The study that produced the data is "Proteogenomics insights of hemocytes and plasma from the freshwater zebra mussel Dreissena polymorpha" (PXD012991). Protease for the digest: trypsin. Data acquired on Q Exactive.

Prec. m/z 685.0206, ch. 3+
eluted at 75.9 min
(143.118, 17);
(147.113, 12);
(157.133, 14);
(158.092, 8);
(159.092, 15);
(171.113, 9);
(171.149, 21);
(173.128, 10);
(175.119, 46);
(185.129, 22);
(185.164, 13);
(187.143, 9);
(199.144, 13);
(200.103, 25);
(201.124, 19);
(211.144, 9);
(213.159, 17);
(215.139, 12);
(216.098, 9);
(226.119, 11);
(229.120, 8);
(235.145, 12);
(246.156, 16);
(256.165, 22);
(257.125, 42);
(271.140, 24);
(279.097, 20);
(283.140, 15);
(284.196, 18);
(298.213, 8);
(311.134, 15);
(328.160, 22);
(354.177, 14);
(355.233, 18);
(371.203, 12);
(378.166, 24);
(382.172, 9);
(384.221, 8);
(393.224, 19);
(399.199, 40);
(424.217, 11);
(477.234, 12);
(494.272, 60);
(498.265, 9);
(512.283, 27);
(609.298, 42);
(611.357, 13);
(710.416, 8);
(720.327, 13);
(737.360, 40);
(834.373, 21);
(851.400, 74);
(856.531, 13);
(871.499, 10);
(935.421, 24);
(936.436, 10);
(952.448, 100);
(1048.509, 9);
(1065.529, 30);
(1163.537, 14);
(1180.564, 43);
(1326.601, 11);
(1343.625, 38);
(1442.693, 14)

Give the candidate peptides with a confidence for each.
- GAQAAIVVYDITNQDTFAR [90%]

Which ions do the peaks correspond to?
157.133 int. AI-CO | 158.092 y1-NH3 | 171.149 int. VV-CO | 175.119 y1 | 185.129 int. AI | 185.164 int. IV-CO | 187.143 int. IT-CO | 199.144 int. VV | 200.103 int. AQ | 201.124 int. DI-CO | 213.159 int. IV | 215.139 int. IT | 216.098 int. TN | 229.120 int. DI | 246.156 y2 | 256.165 int. AAI | 257.125 b3 | 271.140 int. AQA | 279.097 int. YD | 284.196 int. AIV | 311.134 b4-NH3 | 328.160 b4 | 355.233 int. AAIV | 371.203 a5 | 378.166 int. VYD | 382.172 b5-NH3 | 393.224 y3 | 399.199 b5 | 477.234 int. VVYD | 494.272 y4 | 512.283 b6 | 609.298 y5 | 611.357 b7 | 710.416 b8 | 720.327 y6-NH3 | 737.360 y6 | 834.373 y7-NH3 | 851.400 y7 | 935.421 y8-NH3 | 952.448 y8 | 1048.509 y9-NH3 | 1065.529 y9 | 1163.537 y10-NH3 | 1180.564 y10 | 1326.601 y11-NH3 | 1343.625 y11 | 1442.693 y12

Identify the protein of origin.
small monomeric GTPase (DPMN_187821, A0A9D4DSA8), residues 93 to 111.

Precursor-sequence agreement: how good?
The computed m/z is 685.0165; the error is therefore +6.0 ppm.

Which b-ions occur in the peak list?
b3, b4, b5, b6, b7 and b8.

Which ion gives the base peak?
The ion y8 gives the peak at m/z 952.448; it corresponds to the last 8 residues (TNQDTFAR), charge 1+.